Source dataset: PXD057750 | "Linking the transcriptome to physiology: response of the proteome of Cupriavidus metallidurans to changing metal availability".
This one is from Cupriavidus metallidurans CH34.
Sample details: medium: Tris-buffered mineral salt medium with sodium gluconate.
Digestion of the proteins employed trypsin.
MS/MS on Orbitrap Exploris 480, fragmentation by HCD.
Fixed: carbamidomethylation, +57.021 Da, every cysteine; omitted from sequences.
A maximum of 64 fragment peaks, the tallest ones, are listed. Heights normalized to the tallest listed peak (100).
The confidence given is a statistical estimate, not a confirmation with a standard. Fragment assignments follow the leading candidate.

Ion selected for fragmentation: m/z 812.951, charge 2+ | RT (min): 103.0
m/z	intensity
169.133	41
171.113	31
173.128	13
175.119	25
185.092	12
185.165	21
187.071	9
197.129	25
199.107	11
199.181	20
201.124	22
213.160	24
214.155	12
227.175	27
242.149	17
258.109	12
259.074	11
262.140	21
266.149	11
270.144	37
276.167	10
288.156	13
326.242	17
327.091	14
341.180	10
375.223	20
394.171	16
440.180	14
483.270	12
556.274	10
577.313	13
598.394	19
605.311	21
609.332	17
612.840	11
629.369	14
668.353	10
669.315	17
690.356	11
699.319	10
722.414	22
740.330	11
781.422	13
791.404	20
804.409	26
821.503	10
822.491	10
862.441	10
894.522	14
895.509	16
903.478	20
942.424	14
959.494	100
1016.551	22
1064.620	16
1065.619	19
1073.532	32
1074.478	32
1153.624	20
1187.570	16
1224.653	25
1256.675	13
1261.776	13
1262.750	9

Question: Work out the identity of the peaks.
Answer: y2 (262.140), b3-H2O (270.144), b3 (288.156), y3 (375.223), y10++ (577.313), y5 (605.311), b6 (609.332), y11++ (612.840), b7 (722.414), y7 (804.409), b8 (821.503), y8 (903.478), y9 (1016.551), y10 (1153.624), y11 (1224.653)

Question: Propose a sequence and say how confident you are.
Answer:
1. SSLLAHLVAQTELDK (99%)